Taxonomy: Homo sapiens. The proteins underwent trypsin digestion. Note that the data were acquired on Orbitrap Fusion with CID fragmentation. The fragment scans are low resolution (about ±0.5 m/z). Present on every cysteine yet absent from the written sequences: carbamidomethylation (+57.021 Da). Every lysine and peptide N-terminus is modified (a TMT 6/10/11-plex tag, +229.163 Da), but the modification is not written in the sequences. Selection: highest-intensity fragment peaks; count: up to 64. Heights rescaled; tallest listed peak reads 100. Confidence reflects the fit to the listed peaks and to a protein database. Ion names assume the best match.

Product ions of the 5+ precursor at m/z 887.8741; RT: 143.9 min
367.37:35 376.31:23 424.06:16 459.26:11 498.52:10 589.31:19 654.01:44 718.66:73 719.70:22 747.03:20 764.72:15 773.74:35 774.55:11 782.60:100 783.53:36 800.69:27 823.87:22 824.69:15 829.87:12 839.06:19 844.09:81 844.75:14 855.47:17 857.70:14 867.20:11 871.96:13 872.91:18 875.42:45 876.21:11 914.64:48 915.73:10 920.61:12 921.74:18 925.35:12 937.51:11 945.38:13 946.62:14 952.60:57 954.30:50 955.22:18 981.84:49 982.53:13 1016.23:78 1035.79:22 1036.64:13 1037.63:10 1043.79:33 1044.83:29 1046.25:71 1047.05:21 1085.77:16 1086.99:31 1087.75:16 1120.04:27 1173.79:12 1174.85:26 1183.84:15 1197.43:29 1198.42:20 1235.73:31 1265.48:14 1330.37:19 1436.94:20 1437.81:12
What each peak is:
y1 376.31
y2^2 367.37
y3^2 424.06
y7^2 654.01
y8^2 718.66
y9^2 782.60
y10^2 839.06
y12^2 954.30
y13^2 1035.79
y19^3 925.35
b11^2 875.42
b15^2 1120.04
b16^2 1183.84
b17^2 1265.48
b20^2 1436.94
Likeliest peptide: QVLDNLTM(+31.99)EKSDLEMQYETLQEELM(+15.99)ALKK
Match confidence: 50%
Other possibilities: QVLDNLTMEKSDLEM(+31.99)QYETLQEELM(+15.99)ALKK (30%)
These differ only in where the modification sits.
Observed mass: 4434.334 Da